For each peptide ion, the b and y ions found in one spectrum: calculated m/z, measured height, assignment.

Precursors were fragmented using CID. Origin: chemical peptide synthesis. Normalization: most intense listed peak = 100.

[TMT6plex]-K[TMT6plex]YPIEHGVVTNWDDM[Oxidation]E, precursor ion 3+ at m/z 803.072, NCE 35
294.218 1 b1^2
295.096 6 y2
375.749 1 b2^2
410.123 7 y3
480.818 6 b4^2
525.150 5 y4
545.339 9 b5^2
587.428 5 b1
613.869 18 b6^2
642.379 22 b7^2
659.772 4 y11^2
691.913 43 b8^2
711.229 16 y5
724.293 2 y12^2
741.448 100 b9^2
750.491 7 b2
780.835 2 y13^2
791.971 11 b10^2
825.272 6 y6
829.362 1 y14^2
848.993 73 b11^2
926.320 11 y7
942.033 55 b12^2
960.628 6 b4
999.546 71 b13^2
1025.388 7 y8
1057.060 70 b14^2
1089.671 7 b5
1124.456 1 y9
1130.577 5 b15^2
1181.478 4 y10
1226.730 1 b6
1318.537 1 y11
1447.579 4 y12

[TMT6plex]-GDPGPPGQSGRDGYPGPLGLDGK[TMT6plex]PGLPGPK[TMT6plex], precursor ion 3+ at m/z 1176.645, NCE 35
376.276 3 y1
402.219 27 b2
473.328 3 y2
530.350 3 y3
556.293 2 b4
618.320 2 b11^2
626.413 3 y8^2
627.403 17 y4
654.924 27 y9^2
675.834 11 b12^2
785.876 3 b14^2
797.508 5 y6
807.420 3 b7
834.402 5 b15^2
854.032 3 y13^2
894.561 19 y7
902.558 2 y14^2
911.440 2 b17^2
931.069 2 y15^2
967.982 8 b18^2
979.596 14 y16^2
1022.510 3 b9
1053.034 11 b20^2
1061.127 5 y17^2
1079.532 5 b10
1089.638 30 y18^2
1110.548 62 b21^2
1139.058 11 b22^2
1147.151 6 y19^2
1251.819 8 y8
1253.713 5 y21^2
1297.229 2 y22^2
1308.840 40 y9
1317.688 19 b23^2
1350.660 17 b12
1394.725 2 b25^2
1407.681 2 b13
1423.867 5 y10
1438.295 3 y25^2
1451.267 14 b26^2
1486.822 11 y26^2
1499.793 3 b27^2
1515.332 2 y27^2
1528.304 3 b28^2
1536.951 2 y11
1563.859 100 y28^2
1570.745 5 b14
1576.830 5 b29^2
1593.973 2 y12
1724.819 2 b16
1958.184 3 y16

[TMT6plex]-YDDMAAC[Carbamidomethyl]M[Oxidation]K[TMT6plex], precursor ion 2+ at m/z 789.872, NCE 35
376.276 8 y1
393.234 5 b1
508.260 36 b2
523.311 3 y2
623.287 100 b3
683.342 11 y3
754.379 19 y4
825.416 18 y5
896.402 14 b6
956.456 53 y6
1056.433 5 b7
1071.483 22 y7
1186.510 5 y8
1203.468 3 b8

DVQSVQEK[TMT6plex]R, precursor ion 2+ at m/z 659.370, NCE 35
215.103 3 b2
343.161 2 b3
395.243 2 y4^2
430.193 2 b4
444.777 2 y5^2
488.293 4 y6^2
529.262 2 b5
532.377 17 y2
552.322 9 y7^2
572.314 4 b8^2
601.856 100 y8^2
786.363 3 b7
789.478 6 y4
888.546 3 y5
975.578 7 y6
1103.637 1 y7
1143.621 12 b8

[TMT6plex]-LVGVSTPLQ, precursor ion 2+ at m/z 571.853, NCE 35
260.160 6 y2
343.254 6 b1
357.213 78 y3
442.323 12 b2
458.261 42 y4
499.344 87 b3
545.293 22 y5
598.413 25 b4
644.361 1 y6
685.445 10 b5
701.383 3 y7
786.492 100 b6
800.451 4 y8
883.545 8 b7
996.629 30 b8

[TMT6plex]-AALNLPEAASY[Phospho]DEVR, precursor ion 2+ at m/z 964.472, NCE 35
274.187 3 y2
301.207 9 b1
372.244 14 b2
403.230 13 y3
485.328 21 b3
518.257 1 y4
599.371 64 b4
712.456 79 b5
761.287 3 y5
809.508 1 b6
814.372 2 y14^2
848.319 13 y6
919.356 13 y7
938.551 25 b7
990.393 25 y8
1009.588 12 b8
1080.625 13 b9
1119.435 7 y9
1167.657 5 b10
1216.488 100 y10
1329.572 16 y11
1410.687 1 b11
1443.615 16 y12
1525.714 16 b12
1556.699 13 y13
1627.736 9 y14
1654.756 10 b13
1753.825 7 b14